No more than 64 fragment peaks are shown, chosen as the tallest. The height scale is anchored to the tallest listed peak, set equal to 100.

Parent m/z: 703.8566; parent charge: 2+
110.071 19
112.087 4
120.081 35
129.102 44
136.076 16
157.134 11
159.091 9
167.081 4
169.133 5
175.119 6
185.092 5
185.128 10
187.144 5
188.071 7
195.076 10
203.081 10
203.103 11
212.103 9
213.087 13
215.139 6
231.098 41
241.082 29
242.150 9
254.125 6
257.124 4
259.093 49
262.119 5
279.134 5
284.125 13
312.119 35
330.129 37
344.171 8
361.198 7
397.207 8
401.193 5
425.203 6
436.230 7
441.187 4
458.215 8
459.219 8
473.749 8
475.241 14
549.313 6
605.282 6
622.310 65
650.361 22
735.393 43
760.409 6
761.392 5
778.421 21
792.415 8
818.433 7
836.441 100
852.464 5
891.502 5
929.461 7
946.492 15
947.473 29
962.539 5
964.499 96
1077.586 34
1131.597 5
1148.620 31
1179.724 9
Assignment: EEALQTIFNRW
Conf.: confident, 99%
Modifications: none
Chemical formula: C64H95N17O19
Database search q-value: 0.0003
Measured neutral mass: 1405.699 Da
Order not shown by the fragments: R10-W11
Identified fragments: 361.198 [y2 +RW] | 475.241 [y3 +N] | 622.310 [y4 +F] | 735.393 [y5 +I] | 836.441 [y6 +T] | 964.499 [y7 +Q] | 1077.586 [y8 +L] | 1148.620 [y9 +A] | 259.093 [b2 +EE] | 330.129 [b3 +A] | 344.171 [y2-NH3] | 458.215 [y3-NH3] | 605.282 [y4-NH3] | 818.433 [y6-H2O] | 946.492 [y7-H2O] | 947.473 [y7-NH3] | 473.749 [y7-H2O²⁺] | 1131.597 [y9-NH3] | 241.082 [b2-H2O] | 312.119 [b3-H2O] | 425.203 [b4-H2O] | 231.098 [a2] | 157.134 [int(AL-CO)] | 185.128 [int(AL)] | 187.144 [int(TI-CO)] | 215.139 [int(TI)] | 242.150 [int(LQ)] | 262.119 [int(FN)] | 112.087 [imm. R-NH3] | 120.081 [imm. F] | 159.091 [imm. W]

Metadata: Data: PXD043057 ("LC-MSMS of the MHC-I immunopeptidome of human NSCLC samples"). Derived from Homo sapiens. Conditions of this sample: material: lung tumor tissue; clinical group: non-small cell lung carcinoma; extract: MHC class I immunoprecipitation (W6/32), eluted peptides. The peptides went into the measurement without being digested by a protease. Instrument = orbitrap.